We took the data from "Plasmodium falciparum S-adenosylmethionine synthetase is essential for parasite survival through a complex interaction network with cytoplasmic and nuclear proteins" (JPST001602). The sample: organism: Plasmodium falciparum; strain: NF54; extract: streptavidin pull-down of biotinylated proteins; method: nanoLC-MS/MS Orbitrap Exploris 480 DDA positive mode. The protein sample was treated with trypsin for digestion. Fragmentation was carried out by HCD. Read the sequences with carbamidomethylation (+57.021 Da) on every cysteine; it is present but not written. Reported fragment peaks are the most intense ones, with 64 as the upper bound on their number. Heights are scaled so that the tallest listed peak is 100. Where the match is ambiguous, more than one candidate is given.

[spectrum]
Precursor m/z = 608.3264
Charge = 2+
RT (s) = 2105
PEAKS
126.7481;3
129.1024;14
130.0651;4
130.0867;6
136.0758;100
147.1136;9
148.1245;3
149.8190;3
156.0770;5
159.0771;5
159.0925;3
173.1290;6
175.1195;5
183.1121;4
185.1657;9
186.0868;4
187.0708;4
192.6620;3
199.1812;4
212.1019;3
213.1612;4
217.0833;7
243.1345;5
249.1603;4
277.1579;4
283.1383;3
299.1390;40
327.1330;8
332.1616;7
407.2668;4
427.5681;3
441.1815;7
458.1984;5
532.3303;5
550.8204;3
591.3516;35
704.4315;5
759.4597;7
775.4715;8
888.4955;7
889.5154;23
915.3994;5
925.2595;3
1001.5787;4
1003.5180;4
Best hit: YYNALPSFLK (confident, 99%)
Modified residues: none | Molecular formula: C60H86N12O15 | Calculated mass: 1214.6336 Da | Bond coverage: 6 of 9 | Order taken from the database: P6-S7, F8-L9
Fragment annotation:
y1-H2O 129.10
y1-NH3 130.09
imm Y 136.08
y1 147.11
internal NA 186.09
a2 299.14
b2 327.13
internal PSF 332.16
y3 407.27
b3 441.18
y5 591.35
y6 704.43
y7 775.47
y8 889.52